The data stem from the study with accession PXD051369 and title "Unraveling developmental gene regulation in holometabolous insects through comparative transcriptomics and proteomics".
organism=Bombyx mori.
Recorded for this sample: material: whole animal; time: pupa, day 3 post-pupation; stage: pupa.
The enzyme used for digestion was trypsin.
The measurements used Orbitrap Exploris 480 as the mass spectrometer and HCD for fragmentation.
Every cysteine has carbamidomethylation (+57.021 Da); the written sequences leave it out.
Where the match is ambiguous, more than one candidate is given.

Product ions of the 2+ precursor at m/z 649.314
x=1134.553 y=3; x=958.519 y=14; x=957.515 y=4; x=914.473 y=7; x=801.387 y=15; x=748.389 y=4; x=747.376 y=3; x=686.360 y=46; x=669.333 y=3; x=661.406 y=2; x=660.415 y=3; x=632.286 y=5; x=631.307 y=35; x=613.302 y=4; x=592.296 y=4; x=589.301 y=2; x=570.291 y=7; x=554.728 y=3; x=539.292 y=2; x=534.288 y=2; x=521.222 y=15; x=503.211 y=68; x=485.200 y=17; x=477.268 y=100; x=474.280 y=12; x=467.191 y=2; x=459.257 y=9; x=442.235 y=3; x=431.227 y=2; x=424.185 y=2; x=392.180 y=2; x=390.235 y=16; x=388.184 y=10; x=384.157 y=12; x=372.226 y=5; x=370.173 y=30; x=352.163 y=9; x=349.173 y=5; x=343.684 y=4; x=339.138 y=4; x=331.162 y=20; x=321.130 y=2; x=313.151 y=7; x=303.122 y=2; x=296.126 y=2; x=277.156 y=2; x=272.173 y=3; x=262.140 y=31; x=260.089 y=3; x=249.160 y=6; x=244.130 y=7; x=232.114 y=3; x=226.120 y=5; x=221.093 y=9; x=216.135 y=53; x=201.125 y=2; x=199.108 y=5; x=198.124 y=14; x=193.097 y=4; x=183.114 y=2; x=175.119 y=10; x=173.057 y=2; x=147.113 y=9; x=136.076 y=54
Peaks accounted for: {"175.119": "y1", "474.280": "y4", "589.301": "y5", "686.360": "y6", "343.684": "y6++", "801.387": "y7", "914.473": "y8", "1134.553": "y10", "221.093": "b2", "384.157": "b3", "669.333": "y6-NH3", "193.097": "a2", "392.180": "int YID", "136.076": "imm. Y"}
Best match: YGYIDPDGNKR (confidence 0.99)
PTMs: none
Chemical formula: C57H84N16O19
Calculated mass: 1296.6099 Da
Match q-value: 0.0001
Protein match: Putative cuticle protein (BmorCPH28, C0H6I4)
Location: 140-150
Species: Bombyx mori
Stretches of unproven order: G8-K10